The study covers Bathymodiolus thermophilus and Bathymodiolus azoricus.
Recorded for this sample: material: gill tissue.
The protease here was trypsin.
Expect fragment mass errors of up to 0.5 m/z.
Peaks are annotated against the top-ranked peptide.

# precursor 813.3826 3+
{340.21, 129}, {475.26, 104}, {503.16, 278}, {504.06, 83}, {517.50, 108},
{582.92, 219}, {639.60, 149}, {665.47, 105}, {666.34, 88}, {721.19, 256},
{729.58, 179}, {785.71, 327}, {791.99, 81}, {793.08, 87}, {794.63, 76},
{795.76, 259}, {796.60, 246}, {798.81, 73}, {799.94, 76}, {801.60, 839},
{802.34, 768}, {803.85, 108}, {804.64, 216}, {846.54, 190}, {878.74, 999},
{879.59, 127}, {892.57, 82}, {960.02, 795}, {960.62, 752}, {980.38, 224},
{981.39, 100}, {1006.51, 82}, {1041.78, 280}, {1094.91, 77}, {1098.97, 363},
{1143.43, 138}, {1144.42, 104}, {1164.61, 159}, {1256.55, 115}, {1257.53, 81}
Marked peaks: 340.21 [b3-NH3]; 517.50 [y4]; 582.92 [y10^2]; 639.60 [y11^2]; 665.47 [b5-H2O]; 721.19 [y12^2]; 729.58 [y6]; 785.71 [y13^2]; 846.54 [b13-H2O^2]; 878.74 [y14^2]; 892.57 [y7]; 960.02 [y15^2]; 980.38 [b7-H2O]; 981.39 [b7-H2O isotope]; 1006.51 [y8]; 1041.78 [y16^2]; 1098.97 [y17^2]; 1164.61 [y10]
Hits:
- QNNYYWEYLGTNYPDIEKK [99%]
PTMs: none
Calculated monoisotopic mass: 2437.1226 Da
Precursor mass error: +1.4 ppm
Share of listed intensity explained: 50%
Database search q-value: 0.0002
Observed mass: 2437.126 Da